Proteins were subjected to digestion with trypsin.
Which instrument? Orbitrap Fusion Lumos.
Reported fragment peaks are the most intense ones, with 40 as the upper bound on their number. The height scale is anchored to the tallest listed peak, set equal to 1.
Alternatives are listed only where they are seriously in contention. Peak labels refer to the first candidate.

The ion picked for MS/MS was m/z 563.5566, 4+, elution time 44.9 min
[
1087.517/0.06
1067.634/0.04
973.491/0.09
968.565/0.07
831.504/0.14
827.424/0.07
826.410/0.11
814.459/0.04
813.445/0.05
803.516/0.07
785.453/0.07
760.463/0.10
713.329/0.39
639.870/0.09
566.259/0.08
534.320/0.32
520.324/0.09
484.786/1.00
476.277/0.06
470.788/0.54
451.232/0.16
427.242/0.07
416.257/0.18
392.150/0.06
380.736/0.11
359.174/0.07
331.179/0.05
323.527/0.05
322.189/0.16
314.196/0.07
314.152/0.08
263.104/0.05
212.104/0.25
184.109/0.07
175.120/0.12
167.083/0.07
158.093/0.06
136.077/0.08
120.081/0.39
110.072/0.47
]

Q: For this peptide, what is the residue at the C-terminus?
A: R (arginine).

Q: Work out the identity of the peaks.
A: 175.120 (y1); 322.189 (y2); 451.232 (y3); 566.259 (y4); 713.329 (y5); 826.410 (y6); 973.491 (y7); 1087.517 (y8); 760.463 (b4); 380.736 (b4²⁺); 831.504 (b5); 416.257 (b5²⁺); 968.565 (b6); 484.786 (b6²⁺); 323.527 (b6³⁺); 1067.634 (b7); 534.320 (b7²⁺); 639.870 (b9²⁺); 158.093 (y1-NH3); 476.277 (b6-NH3²⁺); 184.109 (int(PN-CO)); 212.104 (int(PN)); 263.104 (int(FD)); 359.174 (int(PNF)); 392.150 (int(FDE)); 110.072 (imm(H)); 120.081 (imm(F))

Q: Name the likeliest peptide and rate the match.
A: (tmtpro)-RVAEAHVPNFIFDEFR
Confidence: 99%

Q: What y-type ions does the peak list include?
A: y1, y2, y3, y4, y5, y6, y7 and y8.

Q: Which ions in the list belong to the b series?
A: b4, b5, b6, b7 and b9.

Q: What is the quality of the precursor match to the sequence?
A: Compared with the calculated m/z (563.5540), the error amounts to +4.6 ppm.